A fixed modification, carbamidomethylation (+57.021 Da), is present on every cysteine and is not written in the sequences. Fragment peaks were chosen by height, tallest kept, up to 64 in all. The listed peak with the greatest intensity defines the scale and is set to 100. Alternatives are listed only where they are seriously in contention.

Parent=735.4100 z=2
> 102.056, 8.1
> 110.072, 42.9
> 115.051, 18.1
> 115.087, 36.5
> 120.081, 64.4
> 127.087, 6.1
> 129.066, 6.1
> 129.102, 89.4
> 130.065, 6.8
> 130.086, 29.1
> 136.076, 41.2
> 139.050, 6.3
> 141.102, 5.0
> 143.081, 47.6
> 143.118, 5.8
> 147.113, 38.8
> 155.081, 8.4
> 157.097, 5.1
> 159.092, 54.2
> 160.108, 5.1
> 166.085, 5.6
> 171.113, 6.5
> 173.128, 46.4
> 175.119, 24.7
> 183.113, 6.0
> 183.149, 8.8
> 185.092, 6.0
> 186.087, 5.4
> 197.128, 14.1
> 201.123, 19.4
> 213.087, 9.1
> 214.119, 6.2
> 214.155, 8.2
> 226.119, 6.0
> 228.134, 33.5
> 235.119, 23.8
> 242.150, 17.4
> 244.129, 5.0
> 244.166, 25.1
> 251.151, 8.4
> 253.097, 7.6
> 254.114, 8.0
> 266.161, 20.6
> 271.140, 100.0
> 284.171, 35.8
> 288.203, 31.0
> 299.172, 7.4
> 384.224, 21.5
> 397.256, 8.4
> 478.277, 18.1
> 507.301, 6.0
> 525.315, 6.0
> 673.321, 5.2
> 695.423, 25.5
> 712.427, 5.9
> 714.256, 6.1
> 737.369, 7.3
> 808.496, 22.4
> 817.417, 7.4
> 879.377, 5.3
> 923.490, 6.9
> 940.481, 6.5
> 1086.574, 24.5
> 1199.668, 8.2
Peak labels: Imm-H (110.072), a1 (115.087), y1-H2O (129.102), y1-NH3 (130.086), Imm-Y (136.076), b1 (143.081), int. LG-CO (143.118), y1 (147.113), int. LG (171.113), int. QL-CO (214.155), int. QL (242.150), int. IH (251.151), b2-NH3 (254.114), y2-H2O (266.161), b2 (271.140), y2 (284.171), int. GLQ (299.172), b3 (384.224), y3 (397.256), y4-H2O (507.301), y4 (525.315), y6 (695.423), y7 (808.496), y9 (1086.574), y10 (1199.668)
Call: [Carbamyl]-VQLYDLGLQIHK
Assignment confidence: 99%
Close rivals: none
Modifications: carbamylation on the N-terminus
Mass error: +1.1 ppm
Intensity explained: 55%
Precursor neutral mass: 1468.805 Da

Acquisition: Sample: Homo sapiens. Sample details: material: lung tissue; clinical group: lung squamous cell carcinoma tumor; method: label-free LC-MS/MS, Q Exactive, basic reversed-phase fractionation; fraction: bRPLC fraction 06. Digestion: trypsin. Peptide fragmentation: HCD.